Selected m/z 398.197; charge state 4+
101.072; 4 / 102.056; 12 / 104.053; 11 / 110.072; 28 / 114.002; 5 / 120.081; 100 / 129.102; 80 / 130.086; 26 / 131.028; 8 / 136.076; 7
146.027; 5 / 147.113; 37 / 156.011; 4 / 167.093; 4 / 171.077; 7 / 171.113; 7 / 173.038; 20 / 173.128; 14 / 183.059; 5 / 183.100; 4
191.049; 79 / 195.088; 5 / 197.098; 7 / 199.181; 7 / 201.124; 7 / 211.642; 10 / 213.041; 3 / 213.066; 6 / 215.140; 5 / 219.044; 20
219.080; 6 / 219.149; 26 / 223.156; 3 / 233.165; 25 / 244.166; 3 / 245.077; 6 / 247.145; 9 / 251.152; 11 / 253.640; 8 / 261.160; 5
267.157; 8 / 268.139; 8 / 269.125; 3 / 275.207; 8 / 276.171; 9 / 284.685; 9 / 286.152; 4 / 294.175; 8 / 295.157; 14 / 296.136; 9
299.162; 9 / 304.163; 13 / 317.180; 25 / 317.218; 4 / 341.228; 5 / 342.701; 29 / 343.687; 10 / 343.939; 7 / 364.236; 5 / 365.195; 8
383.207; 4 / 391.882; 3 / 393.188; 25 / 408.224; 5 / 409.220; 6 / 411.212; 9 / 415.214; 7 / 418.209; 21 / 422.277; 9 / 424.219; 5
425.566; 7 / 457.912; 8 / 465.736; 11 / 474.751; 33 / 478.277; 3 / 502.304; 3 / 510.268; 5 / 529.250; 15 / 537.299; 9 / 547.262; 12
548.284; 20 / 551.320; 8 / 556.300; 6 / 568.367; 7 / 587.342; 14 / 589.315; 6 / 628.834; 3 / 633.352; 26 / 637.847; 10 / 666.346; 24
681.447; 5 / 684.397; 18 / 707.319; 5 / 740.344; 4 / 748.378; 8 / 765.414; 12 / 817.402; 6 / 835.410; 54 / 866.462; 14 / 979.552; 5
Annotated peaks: {"120.081": "immonium F", "129.102": "y1-H2O", "191.049": "a2", "147.113": "y1", "110.072": "immonium H", "130.086": "y1-NH3", "393.188": "internal-PTGH", "666.346": "y5", "219.044": "b2", "866.462": "y7", "765.414": "y6", "102.056": "immonium E", "637.847": "y11^2+", "343.687": "y12^4+", "211.642": "y3^2+", "422.277": "y3", "296.136": "internal-TGH", "457.912": "y12^3+", "551.320": "y4", "267.157": "y4-H2O^2+", "275.207": "y2", "343.939": "y12^4+ iso1", "425.566": "y11^3+", "409.220": "internal-TGHL", "979.552": "y8", "383.207": "y6^2+", "628.834": "y11-H2O^2+", "391.882": "y10^3+"}
Peptide call: DCPTGHLTVDEFKK [99%]
PTMs: none | Protein match: Hippocalcin-like protein 1 (Hpcal1, P62748) | Species: Mus musculus | Stretches of unproven order: D1-C2, G5-H6

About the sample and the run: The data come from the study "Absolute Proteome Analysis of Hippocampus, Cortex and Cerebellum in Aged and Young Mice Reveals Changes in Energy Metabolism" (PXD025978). The sample comes from Mus musculus. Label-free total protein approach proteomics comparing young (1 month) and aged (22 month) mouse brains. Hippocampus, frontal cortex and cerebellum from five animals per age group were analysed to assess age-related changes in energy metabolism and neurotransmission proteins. Sample conditions: strain: C57BL/10J; extract: SDS lysate, MED FASP LysC and trypsin digest. Protease for the digest: trypsin. The mass spectrometer used was Q Exactive HF, with HCD as the fragmentation method.